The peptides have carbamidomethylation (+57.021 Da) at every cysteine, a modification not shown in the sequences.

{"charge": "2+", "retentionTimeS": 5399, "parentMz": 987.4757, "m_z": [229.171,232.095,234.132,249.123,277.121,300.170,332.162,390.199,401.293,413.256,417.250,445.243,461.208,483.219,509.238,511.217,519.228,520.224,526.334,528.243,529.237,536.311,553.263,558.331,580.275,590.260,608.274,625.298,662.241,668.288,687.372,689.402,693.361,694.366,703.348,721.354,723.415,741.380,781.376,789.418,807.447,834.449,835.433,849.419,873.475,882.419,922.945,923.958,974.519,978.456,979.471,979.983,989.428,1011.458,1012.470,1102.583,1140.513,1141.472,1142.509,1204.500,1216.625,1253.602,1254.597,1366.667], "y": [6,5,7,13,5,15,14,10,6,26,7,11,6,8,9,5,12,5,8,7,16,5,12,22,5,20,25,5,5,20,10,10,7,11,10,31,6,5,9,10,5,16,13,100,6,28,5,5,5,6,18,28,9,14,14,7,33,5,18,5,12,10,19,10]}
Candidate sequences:
#1 EFPYALIEETIDYNEK: 0.99
Modified residues: none; Elemental formula: C91H132N18O31; Precursor error: +3.2 ppm; Matched intensity: 58%; Backbone bonds with an ion: 11 of 15; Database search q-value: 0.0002; Peptide ends: one end was not made by the enzyme
Peak assignments:
249.123	a2
277.121	b2
332.162	PYA internal
390.199	y3
445.243	PYAL internal
519.228	b4-H2O
553.263	y4
558.331	PYALI internal
580.275	a5
590.260	b5-H2O
608.274	b5
668.288	y5
687.372	PYALIE internal
693.361	a6
703.348	b6-H2O
721.354	b6
781.376	y6
834.449	b7
849.419	y14++
882.419	y7
922.945	y15++
978.456	precursor-H2O++
1011.458	y8
1012.470	y8 iso1
1140.513	y9
1253.602	y10
1366.667	y11

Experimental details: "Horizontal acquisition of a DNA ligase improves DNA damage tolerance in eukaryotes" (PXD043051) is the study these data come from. Species sampled: Adineta vaga. Conditions of this sample: material: whole animal soluble protein extract. Proteins were proteolysed with trypsin. Instrument = timsTOF Pro.